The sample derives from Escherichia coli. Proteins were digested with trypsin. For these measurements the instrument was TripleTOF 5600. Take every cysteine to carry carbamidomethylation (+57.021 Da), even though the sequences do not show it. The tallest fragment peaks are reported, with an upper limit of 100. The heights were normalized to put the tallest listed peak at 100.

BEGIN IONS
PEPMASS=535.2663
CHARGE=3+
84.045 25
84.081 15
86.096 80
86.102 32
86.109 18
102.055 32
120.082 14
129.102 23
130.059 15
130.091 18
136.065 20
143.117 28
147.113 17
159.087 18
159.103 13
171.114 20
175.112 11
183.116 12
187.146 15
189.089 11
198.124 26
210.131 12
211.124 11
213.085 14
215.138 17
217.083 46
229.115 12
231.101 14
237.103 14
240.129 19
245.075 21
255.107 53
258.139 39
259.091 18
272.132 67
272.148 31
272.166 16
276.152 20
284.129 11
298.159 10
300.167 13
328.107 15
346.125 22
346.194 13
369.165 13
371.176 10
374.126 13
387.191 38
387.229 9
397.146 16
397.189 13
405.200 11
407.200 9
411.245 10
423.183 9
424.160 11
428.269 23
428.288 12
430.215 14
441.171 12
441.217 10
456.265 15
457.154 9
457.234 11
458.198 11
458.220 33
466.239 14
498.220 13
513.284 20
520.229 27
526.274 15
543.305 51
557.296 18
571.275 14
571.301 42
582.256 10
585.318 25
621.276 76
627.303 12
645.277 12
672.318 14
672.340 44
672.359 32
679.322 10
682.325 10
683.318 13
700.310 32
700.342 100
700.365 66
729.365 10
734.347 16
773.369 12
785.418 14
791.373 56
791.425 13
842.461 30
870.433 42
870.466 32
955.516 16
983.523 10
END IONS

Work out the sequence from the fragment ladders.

The neutral mass is 1602.777 Da for the 3+ precursor at m/z 535.2663.

From the C-terminus, the y series, with water plus one proton (19.018) as its origin:
y1 147.113: +128.095 = K
y2 276.152: +129.039 = E
y3 405.200: +129.048 = E
y4 520.229: +115.029 = D
y5 621.276: +101.047 = T
y6 734.347: +113.071 = L/I
y7 791.373: +57.026 = G
From the last y ion to the intact peptide (MH+): 812.41 = an unassigned stretch

In the b series, reading runs from the N-terminus and begins at a proton (1.007):
b2 272.132: +271.125 = perhaps D + R (order unknown)
b3 458.220: +186.088 = W
b4 571.301: +113.081 = L/I
b5 700.342: +129.041 = E
b7 870.433: +170.091 = perhaps A + V, or G + L/I (order unknown)
b8 983.523: +113.090 = L/I

Given the precursor mass, the b ion at 700.342 and the y ion at 791.373 break bonds that are 113.08 apart: L/I

What the steps support is <271.125>WLELGLTDEEK; they leave the rest open. L = Leu or Ile.

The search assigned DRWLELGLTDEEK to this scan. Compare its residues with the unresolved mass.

DR weighs 271.128, for the gap of 271.125.
Calculated mass 1602.789 Da; observed 1602.777 Da.

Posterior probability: 0.99
Marked peaks:
mz,ion
84.045,imm E-18
84.081,imm K-17
86.096,imm L/I
102.055,imm E
129.102,y1-18
147.113,y1
255.107,b2-17
272.132,b2
276.152,y2
346.125,TDE internal
387.191,y3-18
405.200,y3
430.215,a3
458.220,b3
520.229,y4
543.305,a4
571.301,b4
585.318,RWLE internal
621.276,y5
682.325,b5-18
683.318,b5-17
700.342,b5
734.347,y6
773.369,y7-18
791.373,y7
870.433,b7
983.523,b8